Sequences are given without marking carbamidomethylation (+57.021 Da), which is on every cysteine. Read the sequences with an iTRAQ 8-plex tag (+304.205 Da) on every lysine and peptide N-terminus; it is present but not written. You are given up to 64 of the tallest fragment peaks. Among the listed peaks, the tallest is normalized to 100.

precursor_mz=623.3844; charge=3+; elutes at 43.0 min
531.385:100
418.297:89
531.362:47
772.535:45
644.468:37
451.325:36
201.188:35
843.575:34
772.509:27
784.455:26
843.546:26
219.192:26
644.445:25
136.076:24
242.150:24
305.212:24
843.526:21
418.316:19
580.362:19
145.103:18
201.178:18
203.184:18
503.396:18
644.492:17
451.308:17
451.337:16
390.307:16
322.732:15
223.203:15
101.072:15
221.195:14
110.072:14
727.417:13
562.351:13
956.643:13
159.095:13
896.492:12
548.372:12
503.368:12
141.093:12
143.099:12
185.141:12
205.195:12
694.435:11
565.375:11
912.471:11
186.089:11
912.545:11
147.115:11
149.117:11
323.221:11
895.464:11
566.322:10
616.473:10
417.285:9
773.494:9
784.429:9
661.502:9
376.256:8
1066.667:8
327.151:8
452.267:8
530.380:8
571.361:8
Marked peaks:
- 101.072: immonium Q
- 305.212: whole tag
- 390.307: a1
- 418.297: b1
- 451.325: y1
- 503.396: a2
- 531.385: b2
- 562.351: y2-H2O
- 580.362: y2
- 616.473: a3
- 644.468: b3
- 727.417: y3
- 772.535: b4
- 784.455: y4
- 843.575: b5
- 956.643: b6
Putative peptide: LLLQAIQGFEK
Conf.: almost certain, 99%
Modified residues: only the fixed ones
Formula: C73[13C]14H146N20[15N]2O22
Backbone bonds with an ion: 10 of 10
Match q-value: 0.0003
Species: Felis catus
Order not fixed by the main ion series: none

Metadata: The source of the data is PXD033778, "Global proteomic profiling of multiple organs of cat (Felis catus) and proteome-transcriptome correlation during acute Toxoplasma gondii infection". Biological source: Felis catus. Experimental condition: time: 7 days post-infection. For digestion, trypsin was used. Tandem mass spectra were obtained on TripleTOF 5600.